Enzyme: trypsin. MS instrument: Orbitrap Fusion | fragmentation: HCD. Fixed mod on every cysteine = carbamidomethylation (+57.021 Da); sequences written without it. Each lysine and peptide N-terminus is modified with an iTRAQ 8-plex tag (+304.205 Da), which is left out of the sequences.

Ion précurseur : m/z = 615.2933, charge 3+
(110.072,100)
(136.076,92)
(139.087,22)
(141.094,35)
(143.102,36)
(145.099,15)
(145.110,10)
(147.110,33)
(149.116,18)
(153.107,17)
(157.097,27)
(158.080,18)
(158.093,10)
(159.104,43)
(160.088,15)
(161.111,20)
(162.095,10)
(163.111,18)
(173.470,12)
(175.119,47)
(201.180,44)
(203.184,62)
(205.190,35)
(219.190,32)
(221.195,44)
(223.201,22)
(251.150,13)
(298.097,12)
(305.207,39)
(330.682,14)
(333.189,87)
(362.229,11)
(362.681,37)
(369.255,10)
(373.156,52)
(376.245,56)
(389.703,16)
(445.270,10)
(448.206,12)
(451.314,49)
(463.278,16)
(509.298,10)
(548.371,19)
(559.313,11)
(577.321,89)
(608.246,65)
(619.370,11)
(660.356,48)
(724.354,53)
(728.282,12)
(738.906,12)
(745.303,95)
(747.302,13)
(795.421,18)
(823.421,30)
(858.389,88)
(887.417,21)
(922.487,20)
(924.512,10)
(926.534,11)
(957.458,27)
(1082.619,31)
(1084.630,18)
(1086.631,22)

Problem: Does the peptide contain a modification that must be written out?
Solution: Yes. Present: oxidation on M4.

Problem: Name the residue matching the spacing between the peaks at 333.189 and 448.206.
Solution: The residue matching the gap of 115.017 is aspartate (D), residue mass 115.027.

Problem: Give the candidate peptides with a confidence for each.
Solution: {"ASNM(ox)YVIHCDGTR": 0.99}

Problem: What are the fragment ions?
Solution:
175.119	y1
333.189	y3
448.206	y4
608.246	y5
745.303	y6
373.156	y6++
858.389	y7
957.458	y8
376.245	b1
463.278	b2
577.321	b3
724.354	b4
887.417	b5
158.093	y1-NH3
728.282	y6-NH3
445.270	b2-H2O
559.313	b3-H2O
660.356	b4-CH4SO
823.421	b5-CH4SO
922.487	b6-CH4SO
251.150	int IH
298.097	int HC
110.072	imm. H
136.076	imm. Y

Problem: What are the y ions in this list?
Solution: y1, y3, y4, y5, y6, y7 and y8.

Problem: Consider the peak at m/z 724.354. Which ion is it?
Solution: The m/z 724.354 peak is b4, meaning the first 4 residues (ASNM), charge 1+.